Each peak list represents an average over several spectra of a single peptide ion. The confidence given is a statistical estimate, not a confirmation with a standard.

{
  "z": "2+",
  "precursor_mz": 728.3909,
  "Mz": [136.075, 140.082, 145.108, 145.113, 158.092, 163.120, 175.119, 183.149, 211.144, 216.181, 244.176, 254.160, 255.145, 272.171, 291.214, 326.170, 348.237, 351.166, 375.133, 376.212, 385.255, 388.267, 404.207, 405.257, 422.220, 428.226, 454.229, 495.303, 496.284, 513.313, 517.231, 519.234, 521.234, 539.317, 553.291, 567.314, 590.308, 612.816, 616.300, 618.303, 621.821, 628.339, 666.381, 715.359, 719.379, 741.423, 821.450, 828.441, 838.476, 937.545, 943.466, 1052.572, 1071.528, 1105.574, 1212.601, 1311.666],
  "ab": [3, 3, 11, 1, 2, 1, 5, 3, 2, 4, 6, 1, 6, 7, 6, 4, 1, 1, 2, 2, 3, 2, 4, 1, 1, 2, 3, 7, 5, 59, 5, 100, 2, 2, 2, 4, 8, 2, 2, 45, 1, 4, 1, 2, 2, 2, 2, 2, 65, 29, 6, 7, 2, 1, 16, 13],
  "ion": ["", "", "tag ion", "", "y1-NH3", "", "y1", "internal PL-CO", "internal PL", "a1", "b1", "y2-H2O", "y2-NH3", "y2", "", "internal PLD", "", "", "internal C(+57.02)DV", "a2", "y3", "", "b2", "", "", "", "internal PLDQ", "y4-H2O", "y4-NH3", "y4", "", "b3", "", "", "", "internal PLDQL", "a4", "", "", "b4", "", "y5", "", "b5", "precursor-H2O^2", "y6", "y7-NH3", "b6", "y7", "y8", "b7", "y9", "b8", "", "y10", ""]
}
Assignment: (+144.10)-VC(+57.02)DVPLDQLPR
Posterior probability: 0.99
PTMs: an iTRAQ 4-plex tag on the N-terminus and carbamidomethylation on C2
Molecular formula: C60[13C]3H106N17[15N]O19S
Matched intensity: 89%
Stretches of unproven order: none

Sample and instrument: The sample originates from Plasmodium falciparum. These are HCD spectra.